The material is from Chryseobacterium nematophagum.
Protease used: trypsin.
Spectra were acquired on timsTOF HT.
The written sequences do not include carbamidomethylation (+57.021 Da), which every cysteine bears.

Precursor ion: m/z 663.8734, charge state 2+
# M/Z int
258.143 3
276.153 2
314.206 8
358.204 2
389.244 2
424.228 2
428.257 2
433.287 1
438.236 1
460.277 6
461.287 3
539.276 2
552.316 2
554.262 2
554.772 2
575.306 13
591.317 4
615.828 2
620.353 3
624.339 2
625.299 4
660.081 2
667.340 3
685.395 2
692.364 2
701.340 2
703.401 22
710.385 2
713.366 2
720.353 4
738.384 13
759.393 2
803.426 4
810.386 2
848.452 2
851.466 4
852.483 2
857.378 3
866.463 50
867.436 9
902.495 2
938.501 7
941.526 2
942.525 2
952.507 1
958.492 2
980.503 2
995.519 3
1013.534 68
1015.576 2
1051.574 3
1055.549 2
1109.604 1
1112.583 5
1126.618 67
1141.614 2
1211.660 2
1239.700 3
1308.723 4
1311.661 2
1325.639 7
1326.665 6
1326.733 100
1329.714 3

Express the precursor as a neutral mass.
1325.732 Da, which is the difference m/z − 1.00728 multiplied by 2.

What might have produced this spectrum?
1. SIIFYKDAIEK: 0.99

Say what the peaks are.
258.143,y(2)-H2O
276.153,y(2)
314.206,b(3)
389.244,y(3)
460.277,y(4)
552.316,internal IFYK
554.262,internal FYKD
575.306,y(5)
620.353,y(10)(2+)
624.339,b(5)
685.395,y(6)-H2O
703.401,y(6)
848.452,y(7)-H2O
866.463,y(7)
938.501,b(8)
995.519,y(8)-H2O
1013.534,y(8)
1051.574,b(9)
1109.604,y(9)-NH3
1126.618,y(9)
1239.700,y(10)
1326.733,precursor

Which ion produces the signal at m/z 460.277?
At m/z 460.277 the ion is y(4), which denotes the last 4 residues (AIEK), charge 1+.

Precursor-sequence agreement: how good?
The theoretical value, m/z 663.8688, yields a relative error of +6.9 ppm.

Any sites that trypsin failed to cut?
The sequence shows 1: after K6.

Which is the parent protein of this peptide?
Peptide methionine sulfoxide reductase MsrA (msrA, A0A3M7LF26), residues 100 to 110.